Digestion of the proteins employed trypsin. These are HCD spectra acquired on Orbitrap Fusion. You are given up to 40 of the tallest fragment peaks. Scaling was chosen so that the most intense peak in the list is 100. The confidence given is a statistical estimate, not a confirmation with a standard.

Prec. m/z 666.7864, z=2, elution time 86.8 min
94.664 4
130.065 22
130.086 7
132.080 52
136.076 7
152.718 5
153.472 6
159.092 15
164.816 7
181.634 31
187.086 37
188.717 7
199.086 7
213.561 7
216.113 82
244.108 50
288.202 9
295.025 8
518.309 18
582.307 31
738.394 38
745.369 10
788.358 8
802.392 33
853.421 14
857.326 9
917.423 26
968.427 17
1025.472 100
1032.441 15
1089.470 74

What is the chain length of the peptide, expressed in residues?
Number of residues: 11.

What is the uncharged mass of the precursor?
M = (m/z − 1.00728) × 2 = 1331.558 Da.

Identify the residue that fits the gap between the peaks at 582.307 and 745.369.
The distance between the peaks is 163.062, which fits the residue mass of tyrosine (Y), 163.063.

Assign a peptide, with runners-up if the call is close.
1) GWGDDGYFM[Oxidation]IR (99%)

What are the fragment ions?
imm(Y) at 136.076, imm(W) at 159.092, a2 at 216.113, b2 at 244.108, y2 at 288.202, y4-CH4SO at 518.309, y4 at 582.307, y6-CH4SO at 738.394, y5 at 745.369, y6 at 802.392, y7-CH4SO at 853.421, y7 at 917.423, y9-CH4SO at 1025.472, y8 at 1032.441, y9 at 1089.470

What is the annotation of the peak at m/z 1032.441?
The signal at m/z 1032.441 is annotated y8: the last 8 residues (DDGYFMIR), charge 1+.

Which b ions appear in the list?
b2.